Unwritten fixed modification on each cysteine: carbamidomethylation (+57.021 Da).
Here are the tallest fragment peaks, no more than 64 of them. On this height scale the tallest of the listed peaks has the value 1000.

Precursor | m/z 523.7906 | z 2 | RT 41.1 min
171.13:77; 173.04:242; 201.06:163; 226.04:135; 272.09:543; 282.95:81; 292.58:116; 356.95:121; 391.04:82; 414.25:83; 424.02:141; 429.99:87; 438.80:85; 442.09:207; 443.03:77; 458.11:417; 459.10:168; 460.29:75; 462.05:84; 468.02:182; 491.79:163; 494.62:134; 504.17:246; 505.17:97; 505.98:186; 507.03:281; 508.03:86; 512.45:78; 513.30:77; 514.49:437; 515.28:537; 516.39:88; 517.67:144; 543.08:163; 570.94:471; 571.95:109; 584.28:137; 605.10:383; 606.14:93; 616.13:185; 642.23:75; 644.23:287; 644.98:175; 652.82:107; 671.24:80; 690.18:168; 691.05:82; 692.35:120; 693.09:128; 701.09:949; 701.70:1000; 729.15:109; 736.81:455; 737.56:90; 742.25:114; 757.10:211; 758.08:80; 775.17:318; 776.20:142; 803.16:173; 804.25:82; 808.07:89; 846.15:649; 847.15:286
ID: SLAGITIDEK
How sure: good, 90%
Explained intensity: 32%; Bond coverage: 5 of 9; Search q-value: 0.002
Interpreted peaks:
846.15  y8
272.09  b3
514.49  p-H2O^2
605.10  y5
775.17  y7
847.15  y8+i
504.17  y4
173.04  a2
442.09  b5
201.06  b2
543.08  b6
776.20  y7+i
424.02  b5-H2O or y8^2
505.17  y4+i
606.14  y5+i
391.04  y3
443.03  b5+i

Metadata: Enzyme: trypsin. Precursors were fragmented using CID. MS2 resolution: low (0.5 m/z tolerance).